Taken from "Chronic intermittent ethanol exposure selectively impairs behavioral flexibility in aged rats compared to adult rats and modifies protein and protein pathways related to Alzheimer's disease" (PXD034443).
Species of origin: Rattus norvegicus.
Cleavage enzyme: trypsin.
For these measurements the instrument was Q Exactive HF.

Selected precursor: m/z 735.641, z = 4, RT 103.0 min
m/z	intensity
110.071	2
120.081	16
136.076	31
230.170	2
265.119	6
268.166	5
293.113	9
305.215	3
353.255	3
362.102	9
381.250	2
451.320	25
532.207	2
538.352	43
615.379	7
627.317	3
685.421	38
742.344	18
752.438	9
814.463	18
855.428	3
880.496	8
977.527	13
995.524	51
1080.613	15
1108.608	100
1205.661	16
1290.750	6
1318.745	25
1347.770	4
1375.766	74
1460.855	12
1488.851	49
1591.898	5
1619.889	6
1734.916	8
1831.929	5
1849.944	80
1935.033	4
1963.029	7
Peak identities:
m/z 1108.608: b8
m/z 1849.944: b15
m/z 1375.766: b11
m/z 995.524: b7
m/z 1488.851: b12
m/z 538.352: y2
m/z 685.421: y3
m/z 136.076: imm Y
m/z 451.320: y1
m/z 1318.745: b10
m/z 814.463: y4
m/z 1205.661: b9
m/z 120.081: imm F
m/z 1080.613: a8
m/z 977.527: y5
m/z 1460.855: a12
m/z 752.438: b5
m/z 362.102: internal MDD
m/z 293.113: internal YE
m/z 1734.916: b14
m/z 880.496: b6
m/z 1963.029: b16
m/z 615.379: b4
m/z 1290.750: a10
m/z 265.119: internal YE-CO
m/z 1619.889: b13
m/z 1591.898: a13
m/z 268.166: internal PLG
m/z 1935.033: a16
m/z 1347.770: a11
m/z 627.317: internal PLGLMD
m/z 305.215: intact tag
m/z 381.250: internal LPLG
m/z 110.071: imm H
Best hit: [+304.2071]-PGGVHQDLPLGLMDDIYEFSK[+304.2071]
Match confidence: 0.99
Other candidates: none close
PTMs: a TMTpro tag on the N-terminus and a TMTpro tag on K21 | Calculated monoisotopic mass: 2938.5396 Da | Share of listed intensity explained: 95% | Cleavages seen: 17 of 20 | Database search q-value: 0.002